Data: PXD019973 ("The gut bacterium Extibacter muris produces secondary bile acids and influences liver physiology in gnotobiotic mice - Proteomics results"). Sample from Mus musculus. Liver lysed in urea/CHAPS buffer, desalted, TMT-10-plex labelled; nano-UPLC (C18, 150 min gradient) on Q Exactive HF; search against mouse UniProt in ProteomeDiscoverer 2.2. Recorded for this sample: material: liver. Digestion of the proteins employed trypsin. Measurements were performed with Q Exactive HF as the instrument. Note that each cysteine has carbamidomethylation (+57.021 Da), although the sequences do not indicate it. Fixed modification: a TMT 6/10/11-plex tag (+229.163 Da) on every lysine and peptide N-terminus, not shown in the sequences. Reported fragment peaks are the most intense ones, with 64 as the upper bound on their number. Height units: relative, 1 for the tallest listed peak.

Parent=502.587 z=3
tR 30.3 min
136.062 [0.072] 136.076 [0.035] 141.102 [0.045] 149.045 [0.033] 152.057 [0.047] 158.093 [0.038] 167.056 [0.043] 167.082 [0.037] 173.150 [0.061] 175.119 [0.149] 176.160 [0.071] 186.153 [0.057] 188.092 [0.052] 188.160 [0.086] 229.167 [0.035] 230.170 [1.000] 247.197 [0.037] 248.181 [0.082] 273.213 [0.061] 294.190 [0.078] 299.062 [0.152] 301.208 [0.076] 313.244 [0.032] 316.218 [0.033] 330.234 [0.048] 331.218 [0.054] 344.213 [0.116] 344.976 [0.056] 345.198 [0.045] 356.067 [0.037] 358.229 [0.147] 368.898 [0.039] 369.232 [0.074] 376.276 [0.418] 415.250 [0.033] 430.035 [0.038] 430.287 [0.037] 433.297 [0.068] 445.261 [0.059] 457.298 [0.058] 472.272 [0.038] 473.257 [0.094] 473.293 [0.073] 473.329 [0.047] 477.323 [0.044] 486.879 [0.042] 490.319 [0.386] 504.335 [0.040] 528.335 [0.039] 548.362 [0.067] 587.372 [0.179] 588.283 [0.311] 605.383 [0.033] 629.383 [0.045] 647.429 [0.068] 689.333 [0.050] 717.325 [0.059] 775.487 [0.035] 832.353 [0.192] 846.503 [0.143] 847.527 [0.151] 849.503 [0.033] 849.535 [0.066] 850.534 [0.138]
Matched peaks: [(376.276, "y1+ +K"), (490.319, "y2+ +N"), (587.372, "y3+ +P"), (294.190, "y3++"), (344.213, "b1+ +N"), (473.257, "b2+ +E"), (588.283, "b3+ +D"), (717.325, "b4+ +E"), (832.353, "b5+ +D"), (473.293, "y2-NH3+"), (316.218, "a1+"), (445.261, "a2+"), (689.333, "a4+"), (230.170, "tag ion")]
Putative peptide: NEDEDSPNK [near certain, 99%]
Modified residues: only the fixed ones | Elemental formula: C56[13C]8H102N14[15N]2O25 | Calculated monoisotopic mass: 1504.7411 Da | Bonds covered: 8 of 8 | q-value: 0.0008 | Protein match: Large ribosomal subunit protein eL31 (Rpl31, P62900) | Precursor neutral mass: 1504.739 Da